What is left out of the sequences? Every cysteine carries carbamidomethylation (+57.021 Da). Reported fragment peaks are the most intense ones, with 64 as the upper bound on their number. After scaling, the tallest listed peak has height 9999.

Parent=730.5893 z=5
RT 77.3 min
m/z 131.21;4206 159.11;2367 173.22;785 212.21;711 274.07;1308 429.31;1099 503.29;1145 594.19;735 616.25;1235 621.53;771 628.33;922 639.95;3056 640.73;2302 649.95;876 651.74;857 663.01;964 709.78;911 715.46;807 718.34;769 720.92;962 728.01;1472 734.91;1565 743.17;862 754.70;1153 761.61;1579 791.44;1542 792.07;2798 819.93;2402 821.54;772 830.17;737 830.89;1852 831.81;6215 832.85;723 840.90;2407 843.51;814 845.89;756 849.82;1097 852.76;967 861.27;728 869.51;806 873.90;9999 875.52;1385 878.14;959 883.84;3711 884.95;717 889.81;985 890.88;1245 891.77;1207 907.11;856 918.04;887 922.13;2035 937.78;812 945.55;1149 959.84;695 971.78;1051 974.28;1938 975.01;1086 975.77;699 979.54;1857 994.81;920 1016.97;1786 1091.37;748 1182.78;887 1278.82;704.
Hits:
  SADTINLTADPNRVPHPAVTGDKPPLEILLCAPR (good, 90%)
Mods: only the fixed ones | Mass error: +0.2 ppm | Bonds covered: 10 of 33 | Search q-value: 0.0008 | Protein match: 4-hydroxy-3-methylbut-2-enyl diphosphate reductase (ispH, A0A1P8QTY5) | Taxon: Methylorubrum extorquens | Neutral mass: 3647.910 Da | Residues the ladder does not order: S1-A2, T4-L7, A9-V14, P15-H16, P17-G21, D22-K23, P24-L29, C31-R34
Fragment ions:
131.21  a2
639.95  y11(2+)
159.11  b2
974.28  y18(2+) or b28(3+)
761.61  y13(2+)
734.91  b14(2+)
728.01  y20(3+)
274.07  b3
616.25  y5
945.55  y26(3+)
503.29  y4
649.95  y18(3+)
715.46  b7
869.51  b9-H2O
1091.37  y20(2+)
1278.82  y11

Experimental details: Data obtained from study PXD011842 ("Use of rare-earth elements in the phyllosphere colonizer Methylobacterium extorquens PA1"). Sample from Methylorubrum extorquens PA1. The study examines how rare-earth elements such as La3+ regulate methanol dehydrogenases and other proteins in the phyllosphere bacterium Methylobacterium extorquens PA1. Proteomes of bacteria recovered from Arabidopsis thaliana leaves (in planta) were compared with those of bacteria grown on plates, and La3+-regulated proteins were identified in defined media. Conditions of this sample: strain: PA1; material: bacterial cells. Digestion: trypsin. The instrument was Orbitrap Fusion, and the fragmentation method was HCD. MS2 resolution: low (0.5 m/z tolerance).